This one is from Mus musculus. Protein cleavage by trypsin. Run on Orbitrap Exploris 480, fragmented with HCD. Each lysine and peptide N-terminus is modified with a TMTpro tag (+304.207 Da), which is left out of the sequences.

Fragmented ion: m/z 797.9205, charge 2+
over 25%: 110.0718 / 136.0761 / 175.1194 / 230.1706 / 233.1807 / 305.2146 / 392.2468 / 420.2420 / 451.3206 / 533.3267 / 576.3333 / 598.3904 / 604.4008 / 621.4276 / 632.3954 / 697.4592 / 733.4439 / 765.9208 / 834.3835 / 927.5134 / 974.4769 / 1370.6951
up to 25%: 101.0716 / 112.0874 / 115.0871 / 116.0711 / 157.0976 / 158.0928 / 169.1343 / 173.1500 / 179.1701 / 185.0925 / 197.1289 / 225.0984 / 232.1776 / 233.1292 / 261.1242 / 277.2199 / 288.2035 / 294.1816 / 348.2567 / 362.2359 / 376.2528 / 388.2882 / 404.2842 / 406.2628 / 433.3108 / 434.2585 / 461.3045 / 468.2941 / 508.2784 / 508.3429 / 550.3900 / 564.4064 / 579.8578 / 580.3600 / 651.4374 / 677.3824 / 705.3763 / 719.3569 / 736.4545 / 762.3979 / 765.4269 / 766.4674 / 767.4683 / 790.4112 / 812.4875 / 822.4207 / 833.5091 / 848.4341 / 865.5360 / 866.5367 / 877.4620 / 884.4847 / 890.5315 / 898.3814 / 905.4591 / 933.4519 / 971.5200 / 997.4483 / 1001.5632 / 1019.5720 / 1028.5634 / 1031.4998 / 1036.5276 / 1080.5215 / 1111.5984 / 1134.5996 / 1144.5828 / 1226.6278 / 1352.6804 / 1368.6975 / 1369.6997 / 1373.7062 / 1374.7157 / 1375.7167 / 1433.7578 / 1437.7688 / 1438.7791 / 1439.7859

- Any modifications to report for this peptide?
  Yes: oxidation on M2.

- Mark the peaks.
  451.32,y1
598.39,y2
697.46,y3
812.49,y4
927.51,y5
1028.56,y6
420.24,b1
898.38,b5
997.45,b6
433.31,y1-H2O
1111.60,y7-CH4SO
719.36,b4-CH4SO
834.38,b5-CH4SO
933.45,b6-CH4SO
1080.52,b7-CH4SO
392.25,a1
765.92,precursor-CH4SO^2
305.21,whole tag

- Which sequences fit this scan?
  DM(ox)TDDVFK, 99%

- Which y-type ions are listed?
  y1, y2, y3, y4, y5 and y6.